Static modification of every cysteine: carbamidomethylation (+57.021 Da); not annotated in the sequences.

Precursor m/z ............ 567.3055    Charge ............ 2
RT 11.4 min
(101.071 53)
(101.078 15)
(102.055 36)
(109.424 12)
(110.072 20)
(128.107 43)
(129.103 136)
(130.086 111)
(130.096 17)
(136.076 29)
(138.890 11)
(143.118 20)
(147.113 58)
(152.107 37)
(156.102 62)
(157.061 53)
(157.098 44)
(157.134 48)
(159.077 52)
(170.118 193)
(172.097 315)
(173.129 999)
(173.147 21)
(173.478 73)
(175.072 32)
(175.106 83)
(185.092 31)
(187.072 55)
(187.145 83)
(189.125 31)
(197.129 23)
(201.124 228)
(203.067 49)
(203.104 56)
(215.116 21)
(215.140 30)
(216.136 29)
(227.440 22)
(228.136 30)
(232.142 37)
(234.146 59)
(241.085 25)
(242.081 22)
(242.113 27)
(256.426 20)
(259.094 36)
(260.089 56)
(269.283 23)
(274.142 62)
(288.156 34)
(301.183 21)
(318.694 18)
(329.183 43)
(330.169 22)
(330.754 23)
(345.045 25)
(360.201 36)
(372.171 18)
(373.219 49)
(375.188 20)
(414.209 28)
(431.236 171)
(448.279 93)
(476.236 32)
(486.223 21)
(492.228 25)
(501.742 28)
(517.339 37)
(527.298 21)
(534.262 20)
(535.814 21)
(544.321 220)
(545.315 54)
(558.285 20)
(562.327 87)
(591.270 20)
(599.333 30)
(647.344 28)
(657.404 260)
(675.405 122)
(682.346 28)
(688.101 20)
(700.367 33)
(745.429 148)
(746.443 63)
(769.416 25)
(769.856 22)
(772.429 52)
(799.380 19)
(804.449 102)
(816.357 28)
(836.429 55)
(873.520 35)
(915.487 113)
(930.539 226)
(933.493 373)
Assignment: TVEELNK[hydroxyisobutyryl]SK - 90%
Chemical formula: C48H84N12O19
Calculated monoisotopic mass: 1132.5976 Da
Share of listed intensity explained: 45%
Bond coverage: 7 of 8
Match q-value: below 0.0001
From protein: CAP-Gly domain-containing linker protein 1 (Clip1, Q922J3)
Position in protein: 1086-1094
Precursor neutral mass: 1132.596 Da
Fragment matches: E immonium = 102.055; y1-H2O = 129.103; y1-NH3 = 130.086; y1 = 147.113; a2 = 173.129; b2 = 201.124; y2-H2O = 216.136; int. LN = 228.136; y2 = 234.146; int. EE-H2O = 241.085; int. EE = 259.094; int. NK[hydroxyisobutyryl] = 329.183; b3 = 330.169; y3 = 448.279; int. EELN = 486.223; y4 = 562.327; y5-H2O = 657.404; y5 = 675.405; y6 = 804.449; y7-H2O = 915.487; y7 = 933.493

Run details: Species of origin: Mus musculus. Proteolysis: trypsin. The instrument was Q Exactive Plus, and the fragmentation method was HCD.